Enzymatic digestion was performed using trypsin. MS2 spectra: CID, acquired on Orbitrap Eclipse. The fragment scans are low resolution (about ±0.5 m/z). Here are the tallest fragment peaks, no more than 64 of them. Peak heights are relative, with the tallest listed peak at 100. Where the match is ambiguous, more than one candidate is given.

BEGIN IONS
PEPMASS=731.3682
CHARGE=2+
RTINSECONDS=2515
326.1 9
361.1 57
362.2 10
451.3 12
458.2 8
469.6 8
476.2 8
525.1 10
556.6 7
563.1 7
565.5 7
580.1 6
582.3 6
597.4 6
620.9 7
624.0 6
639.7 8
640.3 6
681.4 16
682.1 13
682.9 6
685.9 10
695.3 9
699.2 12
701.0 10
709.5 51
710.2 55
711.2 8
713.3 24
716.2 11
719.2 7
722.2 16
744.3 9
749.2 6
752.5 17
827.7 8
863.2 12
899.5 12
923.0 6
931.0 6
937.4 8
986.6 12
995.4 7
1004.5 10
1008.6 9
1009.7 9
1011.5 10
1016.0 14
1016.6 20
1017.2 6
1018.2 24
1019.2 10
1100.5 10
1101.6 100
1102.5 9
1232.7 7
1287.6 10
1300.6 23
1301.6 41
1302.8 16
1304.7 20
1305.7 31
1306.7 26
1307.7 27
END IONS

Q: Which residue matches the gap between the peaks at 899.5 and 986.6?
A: A difference of 87.1 is observed; it matches serine (S), residue mass 87.0.

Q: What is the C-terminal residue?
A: Arginine, written R.

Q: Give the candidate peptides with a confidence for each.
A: [TMTpro]-GYGVAFSS[Formyl]GER 0.90

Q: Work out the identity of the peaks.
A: 361.1: y3 | 458.2: y4-H2O | 476.2: y4 | 525.1: b2 | 563.1: y5 | 582.3: b3 | 681.4: b4 | 710.2: y6 | 711.2: y6 13C | 722.2: parent-H2O^2 | 752.5: b5 | 899.5: b6 | 937.4: y9 | 986.6: b7 | 1100.5: y10 | 1101.6: b8 | 1102.5: b8 13C | 1287.6: b10

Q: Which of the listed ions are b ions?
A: b2, b3, b4, b5, b6, b7, b8 and b10.

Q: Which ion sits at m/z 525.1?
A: The peak at m/z 525.1 is assigned to b2, which represents the first 2 residues (GY), charge 1+.

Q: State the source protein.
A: Cytochrome P450 (Cyp2a5, Q91X75), residues 113 to 123.

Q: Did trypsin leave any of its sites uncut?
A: No.